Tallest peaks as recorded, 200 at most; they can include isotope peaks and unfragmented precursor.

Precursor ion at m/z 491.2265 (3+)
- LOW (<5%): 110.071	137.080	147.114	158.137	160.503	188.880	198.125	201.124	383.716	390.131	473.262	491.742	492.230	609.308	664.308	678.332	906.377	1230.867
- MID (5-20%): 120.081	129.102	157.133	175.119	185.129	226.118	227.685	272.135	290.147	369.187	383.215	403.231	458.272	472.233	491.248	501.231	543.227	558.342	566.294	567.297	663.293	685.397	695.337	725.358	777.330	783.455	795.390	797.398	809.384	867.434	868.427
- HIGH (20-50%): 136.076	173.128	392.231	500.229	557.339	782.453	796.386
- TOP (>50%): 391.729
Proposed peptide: RDPMYNEYLDR (confidence 99%)
Mods: none; Molecular formula: C63H94N18O21S; Monoisotopic mass: 1470.6562 Da; Precursor mass error: +1.0 ppm; Share of listed intensity explained: 28%; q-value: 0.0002; Protein: Golgi to ER traffic protein 4 homolog (GET4, Q7L5D6); Location: 268-278; Protein's organism: Homo sapiens
Annotated peaks:
m/z 136.076: Y immonium
m/z 137.080: Y immonium M+1
m/z 175.119: y1
m/z 272.135: b2
m/z 290.147: y2
m/z 369.187: b3
m/z 403.231: y3
m/z 472.233: a4
m/z 500.229: b4
m/z 501.231: b4 M+1
m/z 566.294: y4
m/z 567.297: y4 M+1
m/z 663.293: b5
m/z 695.337: y5
m/z 777.330: b6
m/z 809.384: y6
m/z 906.377: b7
Likely co-fragmented peptide: SIPQVSPVR (2+), giving b2 201.124, y4 458.272, y5 557.339, y6 685.397, y7 782.453

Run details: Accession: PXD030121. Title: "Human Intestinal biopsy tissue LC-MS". The material is from Homo sapiens. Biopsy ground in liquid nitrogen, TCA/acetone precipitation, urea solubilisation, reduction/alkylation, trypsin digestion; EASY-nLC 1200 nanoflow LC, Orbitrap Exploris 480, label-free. The sample: material: colon biopsy tissue; clinical group: severe ulcerative colitis; treatment: none (no infliximab history). Protease used: trypsin. Setup: Orbitrap Exploris 480, HCD.